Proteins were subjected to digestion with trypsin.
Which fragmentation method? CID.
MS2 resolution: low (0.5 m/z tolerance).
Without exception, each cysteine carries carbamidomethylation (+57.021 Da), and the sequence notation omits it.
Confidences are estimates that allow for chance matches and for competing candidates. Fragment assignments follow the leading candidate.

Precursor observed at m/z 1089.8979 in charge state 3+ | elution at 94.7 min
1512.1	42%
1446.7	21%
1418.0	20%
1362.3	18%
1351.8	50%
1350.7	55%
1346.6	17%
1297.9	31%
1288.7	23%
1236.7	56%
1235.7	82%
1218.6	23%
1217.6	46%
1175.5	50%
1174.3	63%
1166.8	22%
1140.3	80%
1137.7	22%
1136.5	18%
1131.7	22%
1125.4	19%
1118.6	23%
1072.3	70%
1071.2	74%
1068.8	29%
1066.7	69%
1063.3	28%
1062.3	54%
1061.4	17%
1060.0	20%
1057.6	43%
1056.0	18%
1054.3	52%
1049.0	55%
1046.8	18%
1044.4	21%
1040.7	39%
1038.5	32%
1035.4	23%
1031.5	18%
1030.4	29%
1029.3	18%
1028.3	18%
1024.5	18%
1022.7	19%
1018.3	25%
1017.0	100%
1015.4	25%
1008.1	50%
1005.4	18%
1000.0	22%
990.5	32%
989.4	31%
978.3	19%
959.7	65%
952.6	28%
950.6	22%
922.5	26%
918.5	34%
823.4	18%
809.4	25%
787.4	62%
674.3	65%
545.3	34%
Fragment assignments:
y5 545.3
y6 674.3
y7 787.4
y8 918.5
y9 989.4
y18++ 959.7
y19++ 1017.0
y20++ 1066.7
b9 823.4
b10 922.5
b12 1136.5
b13 1235.7
b14 1350.7
b23++ 1140.3
b26++ 1297.9
b27++ 1362.3
b30++ 1512.1
y18-H2O++ 950.6
b12-H2O 1118.6
b21-H2O++ 1038.5
b26-H2O++ 1288.7
b13 13C 1236.7
b14 13C 1351.8
Suggested sequence: GQGTGPVLIVTLVDPETESSINAAMLEEGLAR
How sure: good, 90%
Mods: none | Theoretical neutral mass: 3266.6704 Da | Mass error: +0.4 ppm | Share of listed intensity explained: 45% | Cleavages seen: 11 of 31 | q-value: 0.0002 | Measured neutral mass: 3266.672 Da | Stretches of unproven order: G1-I9, T11-L12, P15-A23, E28-L30, A31-R32